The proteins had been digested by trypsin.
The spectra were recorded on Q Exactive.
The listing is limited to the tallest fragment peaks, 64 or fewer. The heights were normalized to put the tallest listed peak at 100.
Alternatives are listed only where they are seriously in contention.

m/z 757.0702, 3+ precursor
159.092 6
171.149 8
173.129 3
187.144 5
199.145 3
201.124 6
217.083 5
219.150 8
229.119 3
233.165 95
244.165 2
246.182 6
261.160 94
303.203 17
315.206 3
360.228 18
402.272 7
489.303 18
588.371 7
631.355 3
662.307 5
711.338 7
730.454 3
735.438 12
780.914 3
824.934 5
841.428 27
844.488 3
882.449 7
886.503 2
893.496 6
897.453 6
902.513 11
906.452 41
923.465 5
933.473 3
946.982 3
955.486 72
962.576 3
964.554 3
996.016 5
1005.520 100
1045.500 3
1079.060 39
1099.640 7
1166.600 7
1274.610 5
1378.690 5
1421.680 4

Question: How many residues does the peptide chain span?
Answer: Length: 20 residues.

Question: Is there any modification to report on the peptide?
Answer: None to report.

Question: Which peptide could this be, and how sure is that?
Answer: IFVVEFRPDSDTQFVSVGVK [99%]

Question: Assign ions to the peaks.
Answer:
| m/z | ion |
|---|---|
| 233.17 | a2 |
| 261.16 | b2 |
| 955.49 | y17^2 |
| 360.23 | b3 |
| 489.30 | y5 |
| 303.20 | y3 |
| 735.44 | y7 |
| 171.15 | int. VV-CO |
| 402.27 | y4 |
| 588.37 | y6 |
| 1166.60 | y11 |
| 201.12 | int. VE-CO |
| 246.18 | y2 |
| 217.08 | int. DT |
| 996.02 | y18-H2O^2 |
| 1378.69 | y13 |
| 199.15 | int. VV |
| 229.12 | int. VE |
| 946.98 | y17-NH3^2 |
| 964.55 | y9 |

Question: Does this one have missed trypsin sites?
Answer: None were missed.

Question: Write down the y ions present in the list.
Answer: y2, y3, y4, y5, y6, y7, y9, y11, y13 and y17.

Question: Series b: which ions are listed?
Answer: b2 and b3.